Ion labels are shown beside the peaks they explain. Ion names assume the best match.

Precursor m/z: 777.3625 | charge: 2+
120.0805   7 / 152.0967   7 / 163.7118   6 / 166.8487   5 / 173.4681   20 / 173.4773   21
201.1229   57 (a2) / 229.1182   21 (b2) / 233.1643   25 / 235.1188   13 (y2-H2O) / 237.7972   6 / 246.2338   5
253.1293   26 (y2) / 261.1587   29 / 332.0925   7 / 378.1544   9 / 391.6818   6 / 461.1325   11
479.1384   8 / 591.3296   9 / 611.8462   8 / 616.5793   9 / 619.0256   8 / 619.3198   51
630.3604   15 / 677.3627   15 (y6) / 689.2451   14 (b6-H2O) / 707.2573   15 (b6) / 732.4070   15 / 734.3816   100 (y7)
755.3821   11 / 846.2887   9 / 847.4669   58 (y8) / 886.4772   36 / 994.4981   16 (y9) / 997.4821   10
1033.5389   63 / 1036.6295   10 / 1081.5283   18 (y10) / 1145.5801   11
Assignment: DLEDSM(ox)IGPEVVHP
Match probability: 0.99
Modifications: oxidation on M6
Formula: C66H104N16O25S
Calculated monoisotopic mass: 1552.7079 Da
Error: +1.6 ppm
Bond coverage: 7 of 13
Taxon: Homo sapiens

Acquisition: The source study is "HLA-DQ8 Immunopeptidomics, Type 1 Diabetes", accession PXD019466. Derived from Homo sapiens. Sample conditions: material: B lymphoblastoid cells (EBV-transformed), HLA-DQ8 immunopurified peptides; extract: anti-HLA-DQ immunoaffinity, acid elution. Take into account that no protease digestion was applied to these peptides. Mass spectrometer: Orbitrap Fusion.